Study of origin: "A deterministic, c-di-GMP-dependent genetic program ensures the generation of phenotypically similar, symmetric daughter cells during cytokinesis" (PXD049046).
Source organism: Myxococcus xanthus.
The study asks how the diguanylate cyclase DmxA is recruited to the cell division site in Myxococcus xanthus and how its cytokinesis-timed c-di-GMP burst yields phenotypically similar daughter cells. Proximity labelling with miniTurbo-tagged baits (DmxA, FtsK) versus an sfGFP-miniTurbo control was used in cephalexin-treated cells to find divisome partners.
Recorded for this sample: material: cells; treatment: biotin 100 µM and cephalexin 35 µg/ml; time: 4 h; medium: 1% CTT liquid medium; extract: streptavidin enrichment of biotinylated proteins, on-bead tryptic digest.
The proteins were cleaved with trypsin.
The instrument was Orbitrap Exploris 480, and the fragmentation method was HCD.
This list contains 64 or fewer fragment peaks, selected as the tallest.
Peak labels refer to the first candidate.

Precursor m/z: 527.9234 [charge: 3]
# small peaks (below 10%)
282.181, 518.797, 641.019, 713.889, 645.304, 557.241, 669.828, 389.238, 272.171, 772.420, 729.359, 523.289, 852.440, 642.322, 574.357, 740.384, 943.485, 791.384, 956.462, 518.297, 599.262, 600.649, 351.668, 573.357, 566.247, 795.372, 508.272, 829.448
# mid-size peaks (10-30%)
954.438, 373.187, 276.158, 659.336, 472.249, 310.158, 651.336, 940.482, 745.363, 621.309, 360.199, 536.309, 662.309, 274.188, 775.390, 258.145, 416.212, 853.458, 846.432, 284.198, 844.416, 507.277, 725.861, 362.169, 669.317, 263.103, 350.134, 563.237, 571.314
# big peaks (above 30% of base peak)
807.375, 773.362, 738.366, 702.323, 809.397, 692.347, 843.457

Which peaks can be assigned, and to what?
258.15 y2-H2O | 276.16 y2 | 350.13 internal-SDF | 351.67 b6²⁺ | 389.24 y3 | 518.30 y4-H2O | 536.31 y4 | 645.30 b5 | 651.34 y5 | 669.32 y12²⁺ | 702.32 b6 | 725.86 y13²⁺ | 738.37 y6 | 745.36 a7 | 773.36 b7 | 791.38 y7-H2O | 809.40 y7

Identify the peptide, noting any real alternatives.
MIRDEGAASDFIEK
Assignment confidence: 99%
Could also be: none close
Looks chimeric with: VFDANFGQR (2+), giving 360.20 y3 | 362.17 b3 | 621.31 y5 | 692.35 y6 | 807.38 y7 | 954.44 y8